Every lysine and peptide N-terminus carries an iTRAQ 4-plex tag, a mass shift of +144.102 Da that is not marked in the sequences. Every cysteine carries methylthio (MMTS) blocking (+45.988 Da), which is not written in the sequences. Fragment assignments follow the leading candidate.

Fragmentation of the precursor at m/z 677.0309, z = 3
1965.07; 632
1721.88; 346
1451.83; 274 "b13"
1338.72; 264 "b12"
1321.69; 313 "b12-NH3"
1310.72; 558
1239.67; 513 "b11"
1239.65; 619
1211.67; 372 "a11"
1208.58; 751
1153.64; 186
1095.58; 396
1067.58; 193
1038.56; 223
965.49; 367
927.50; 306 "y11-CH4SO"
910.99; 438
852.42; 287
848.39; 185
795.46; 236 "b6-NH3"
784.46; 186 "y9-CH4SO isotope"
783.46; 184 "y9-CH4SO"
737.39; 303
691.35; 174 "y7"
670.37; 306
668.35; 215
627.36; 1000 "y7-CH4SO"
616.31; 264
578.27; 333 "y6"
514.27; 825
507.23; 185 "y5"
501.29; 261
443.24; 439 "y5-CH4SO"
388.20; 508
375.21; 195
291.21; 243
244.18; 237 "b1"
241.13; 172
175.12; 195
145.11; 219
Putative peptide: VMLRPAPEGSGVIAGGAM[Oxidation]R (high, 90%)
Mods: oxidation on M18 | Calculated mass: 2028.0730 Da | Error: -1.1 ppm | Explained intensity: 36% | Bonds covered: 5 of 18 | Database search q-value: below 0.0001 | Taxon: Acidithiobacillus ferrooxidans | Measured neutral mass: 2028.071 Da

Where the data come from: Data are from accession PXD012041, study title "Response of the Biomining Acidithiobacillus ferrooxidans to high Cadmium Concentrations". Species of origin: Acidithiobacillus ferrooxidans ATCC 53993. Sample details: strain: ATCC 53993; material: cells; itraq mix: control (114), adapted to 100 mM CdSO4 (115), 60 min shock in 75 mM CdSO4 (116). Digest: trypsin. Instrument | TripleTOF 5600.